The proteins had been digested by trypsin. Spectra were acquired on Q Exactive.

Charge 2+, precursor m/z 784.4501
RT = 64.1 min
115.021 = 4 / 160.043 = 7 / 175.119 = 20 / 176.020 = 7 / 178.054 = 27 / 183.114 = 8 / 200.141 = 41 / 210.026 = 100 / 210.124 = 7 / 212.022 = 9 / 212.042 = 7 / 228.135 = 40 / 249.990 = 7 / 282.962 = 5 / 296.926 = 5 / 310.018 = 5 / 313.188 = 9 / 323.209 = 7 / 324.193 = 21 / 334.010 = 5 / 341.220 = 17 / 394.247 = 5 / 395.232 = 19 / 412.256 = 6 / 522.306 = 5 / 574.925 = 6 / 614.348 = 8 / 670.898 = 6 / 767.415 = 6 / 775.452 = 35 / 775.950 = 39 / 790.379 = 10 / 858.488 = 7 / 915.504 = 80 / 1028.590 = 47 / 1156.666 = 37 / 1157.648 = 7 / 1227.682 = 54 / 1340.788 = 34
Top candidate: QVIAQIGNENVVKR - 0.99
Molecular formula: C67H118N22O21
Explained intensity: 71%
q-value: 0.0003
Observed mass: 1566.886 Da
Marked peaks:
y1	175.12
a2	200.14
b2-H2O	210.12
b2	228.14
int(IAQ)	313.19
b3-H2O	323.21
b3-NH3	324.19
b3	341.22
b4-H2O	394.25
b4-NH3	395.23
b4	412.26
b5-H2O	522.31
y11 2+	614.35
y12 2+	670.90
p-H2O 2+	775.45
p-NH3 2+	775.95
y7	858.49
y8	915.50
y9	1028.59
y10	1156.67
y11	1227.68
y12	1340.79